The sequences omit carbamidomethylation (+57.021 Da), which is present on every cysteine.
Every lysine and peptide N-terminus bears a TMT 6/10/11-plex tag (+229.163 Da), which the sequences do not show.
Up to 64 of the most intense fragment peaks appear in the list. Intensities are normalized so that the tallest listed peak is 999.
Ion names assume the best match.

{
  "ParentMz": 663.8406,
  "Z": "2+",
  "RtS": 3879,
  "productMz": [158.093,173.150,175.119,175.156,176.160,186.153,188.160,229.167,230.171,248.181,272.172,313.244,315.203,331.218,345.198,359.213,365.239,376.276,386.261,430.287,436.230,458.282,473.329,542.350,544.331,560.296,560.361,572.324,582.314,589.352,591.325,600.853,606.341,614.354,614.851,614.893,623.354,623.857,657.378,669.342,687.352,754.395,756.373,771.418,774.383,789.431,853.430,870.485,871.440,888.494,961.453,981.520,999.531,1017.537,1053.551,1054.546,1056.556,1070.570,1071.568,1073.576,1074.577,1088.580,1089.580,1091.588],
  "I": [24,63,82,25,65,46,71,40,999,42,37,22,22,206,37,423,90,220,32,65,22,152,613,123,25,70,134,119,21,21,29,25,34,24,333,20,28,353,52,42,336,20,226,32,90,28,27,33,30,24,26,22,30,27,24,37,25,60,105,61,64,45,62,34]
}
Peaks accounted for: 230.171 [tag ion] | 331.218 [a1] | 359.213 [b1] | 376.276 [y1] | 430.287 [a2] | 458.282 [b2] | 473.329 [y2] | 542.350 [y3-H3PO4] | 544.331 [a3] | 572.324 [b3] | 614.851 [precursor-H3PO4++] | 657.378 [y4-H3PO4] | 669.342 [b4-H2O] | 687.352 [b4] | 756.373 [b5-H3PO4] | 771.418 [y5-H3PO4] | 853.430 [b6-H3PO4] | 870.485 [y6-H3PO4]
Ranking:
1) EVNDS[Phospho]PK [firm]
PTMs: phosphorylation on S5 | Calculated monoisotopic mass: 1325.6634 Da | Mass error: +2.5 ppm | Intensity explained: 64% | Backbone bonds with an ion: 6 of 6 | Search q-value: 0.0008 | Observed mass: 1325.667 Da | Order taken from the database: none

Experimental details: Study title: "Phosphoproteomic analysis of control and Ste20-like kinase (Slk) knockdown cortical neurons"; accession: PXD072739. The biological material was derived from Mus musculus. Experimental condition: material: cultured cortical neurons; time: 14-15 days in vitro; medium: Basal Medium Eagle with B-27, FBS, glucose, L-glutamine; extract: phosphopeptide enrichment; mixed conditions: control vector (channels 126-128C) and Slk knockdown shRNA (channels 129N-131). Enzyme used for proteolysis: trypsin. These are HCD spectra acquired on Q Exactive.